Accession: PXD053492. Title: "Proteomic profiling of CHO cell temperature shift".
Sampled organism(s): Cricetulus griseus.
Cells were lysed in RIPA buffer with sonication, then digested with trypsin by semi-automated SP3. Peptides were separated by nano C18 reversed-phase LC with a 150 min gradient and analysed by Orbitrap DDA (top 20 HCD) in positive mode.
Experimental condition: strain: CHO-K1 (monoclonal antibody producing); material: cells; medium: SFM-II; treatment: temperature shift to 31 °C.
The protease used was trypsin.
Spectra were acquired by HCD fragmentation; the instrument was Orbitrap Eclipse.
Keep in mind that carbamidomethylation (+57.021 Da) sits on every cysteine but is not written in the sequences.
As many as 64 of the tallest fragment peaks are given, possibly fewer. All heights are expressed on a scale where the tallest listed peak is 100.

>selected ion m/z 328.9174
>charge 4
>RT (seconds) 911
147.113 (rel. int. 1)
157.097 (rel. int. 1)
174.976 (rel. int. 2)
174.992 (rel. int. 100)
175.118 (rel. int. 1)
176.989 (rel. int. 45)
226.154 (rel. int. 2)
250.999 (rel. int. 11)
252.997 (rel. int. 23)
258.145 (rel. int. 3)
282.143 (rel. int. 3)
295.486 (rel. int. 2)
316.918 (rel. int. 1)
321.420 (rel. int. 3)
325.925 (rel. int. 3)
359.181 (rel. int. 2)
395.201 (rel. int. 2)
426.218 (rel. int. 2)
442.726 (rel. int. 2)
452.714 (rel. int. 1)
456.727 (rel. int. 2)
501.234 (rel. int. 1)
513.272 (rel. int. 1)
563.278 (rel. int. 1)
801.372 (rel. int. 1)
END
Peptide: KPSPDAGPHGHGR (fairly confident)
Modifications: none; Monoisotopic mass: 1311.6432 Da; Intensity explained: 5%; Bond coverage: 6 of 12; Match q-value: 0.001; Precursor neutral mass: 1311.640 Da; Peptide ends: one end was not made by the enzyme; Residues whose order the peaks leave open: K1-P2, P4-A6, G7-P8, G10-G12
Peak annotations: y1 = 175.12 | y4 = 426.22 | y5 = 563.28 | y5++ = 282.14 | y7++ = 359.18 | b2 = 226.15 | b3++ = 157.10